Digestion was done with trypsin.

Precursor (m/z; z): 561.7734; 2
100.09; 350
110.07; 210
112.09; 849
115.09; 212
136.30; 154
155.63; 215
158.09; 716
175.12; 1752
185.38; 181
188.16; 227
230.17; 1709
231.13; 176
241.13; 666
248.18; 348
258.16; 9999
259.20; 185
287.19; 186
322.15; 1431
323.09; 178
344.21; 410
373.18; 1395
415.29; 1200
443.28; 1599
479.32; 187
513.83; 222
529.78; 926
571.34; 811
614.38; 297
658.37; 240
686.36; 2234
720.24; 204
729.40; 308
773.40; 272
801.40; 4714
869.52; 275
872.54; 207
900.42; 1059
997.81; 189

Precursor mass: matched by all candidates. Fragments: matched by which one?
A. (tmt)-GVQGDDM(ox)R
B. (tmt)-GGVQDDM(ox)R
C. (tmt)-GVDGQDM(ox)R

B, (tmt)-GGVQDDM(ox)R. How many b and y ions match? 6 for A, 8 for B and 5 for C.

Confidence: near certain
Fragment ions:
mz,ion
112.09,R-17 immonium
158.09,y1-17
175.12,y1
230.17,cleaved tag
258.16,y2-64
259.20,a1
287.19,b1
322.15,y2
344.21,b2
373.18,y3-64
415.29,a3
443.28,b3
529.78,parent-64^2+
571.34,b4
658.37,a5
686.36,b5
773.40,a6
801.40,b6